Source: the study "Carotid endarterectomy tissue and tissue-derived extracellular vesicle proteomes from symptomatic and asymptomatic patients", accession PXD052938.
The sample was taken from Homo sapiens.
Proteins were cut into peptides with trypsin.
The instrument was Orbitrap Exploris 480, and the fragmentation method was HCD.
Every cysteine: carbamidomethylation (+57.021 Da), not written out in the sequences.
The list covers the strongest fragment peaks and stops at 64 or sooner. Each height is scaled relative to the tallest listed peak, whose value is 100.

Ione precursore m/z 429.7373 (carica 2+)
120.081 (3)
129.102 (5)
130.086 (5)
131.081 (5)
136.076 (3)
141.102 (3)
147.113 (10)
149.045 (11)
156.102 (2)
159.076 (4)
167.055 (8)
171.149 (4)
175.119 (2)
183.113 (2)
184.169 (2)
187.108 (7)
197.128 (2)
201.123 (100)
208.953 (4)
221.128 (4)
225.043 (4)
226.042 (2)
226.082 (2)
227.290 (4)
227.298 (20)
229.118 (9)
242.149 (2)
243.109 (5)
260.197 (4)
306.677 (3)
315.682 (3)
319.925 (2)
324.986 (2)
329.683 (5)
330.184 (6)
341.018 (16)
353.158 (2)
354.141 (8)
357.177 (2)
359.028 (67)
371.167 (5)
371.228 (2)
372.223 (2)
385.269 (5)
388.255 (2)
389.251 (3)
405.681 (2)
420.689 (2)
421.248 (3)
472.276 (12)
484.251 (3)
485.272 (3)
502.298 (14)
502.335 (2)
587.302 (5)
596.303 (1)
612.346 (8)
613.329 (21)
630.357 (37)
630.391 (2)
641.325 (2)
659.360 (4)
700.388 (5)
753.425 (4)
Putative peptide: DIQNQLK [high, 99%]
PTMs: none
Calculated mass: 857.4607 Da
Precursor error: -0.7 ppm
Intensity explained: 47%
Backbone bonds with an ion: 6 of 6
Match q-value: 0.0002
Stretches of unproven order: none
Labelled peaks:
120.081 (3) = unknown
129.102 (5) = y1-H2O
130.086 (5) = y1-NH3
131.081 (5) = unknown
136.076 (3) = unknown
141.102 (3) = unknown
147.113 (10) = y1
149.045 (11) = unknown
156.102 (2) = unknown
159.076 (4) = unknown
167.055 (8) = unknown
171.149 (4) = unknown
175.119 (2) = unknown
183.113 (2) = unknown
184.169 (2) = unknown
187.108 (7) = unknown
197.128 (2) = unknown
201.123 (100) = a2
208.953 (4) = unknown
221.128 (4) = unknown
225.043 (4) = unknown
226.042 (2) = unknown
226.082 (2) = unknown
227.290 (4) = unknown
227.298 (20) = unknown
229.118 (9) = b2
242.149 (2) = int(IQ)
243.109 (5) = int(QN)
260.197 (4) = y2
306.677 (3) = unknown
315.682 (3) = y5^2+
319.925 (2) = unknown
324.986 (2) = unknown
329.683 (5) = unknown
330.184 (6) = unknown
341.018 (16) = unknown
353.158 (2) = unknown
354.141 (8) = unknown
357.177 (2) = b3
359.028 (67) = unknown
371.167 (5) = int(QNQ)
371.228 (2) = y3-NH3
372.223 (2) = y6^2+
385.269 (5) = unknown
388.255 (2) = y3
389.251 (3) = unknown
405.681 (2) = unknown
420.689 (2) = unknown
421.248 (3) = unknown
472.276 (12) = unknown
484.251 (3) = int(IQNQ)
485.272 (3) = y4-NH3
502.298 (14) = y4
502.335 (2) = unknown
587.302 (5) = unknown
596.303 (1) = unknown
612.346 (8) = unknown
613.329 (21) = y5-NH3
630.357 (37) = y5
630.391 (2) = unknown
641.325 (2) = unknown
659.360 (4) = unknown
700.388 (5) = unknown
753.425 (4) = unknown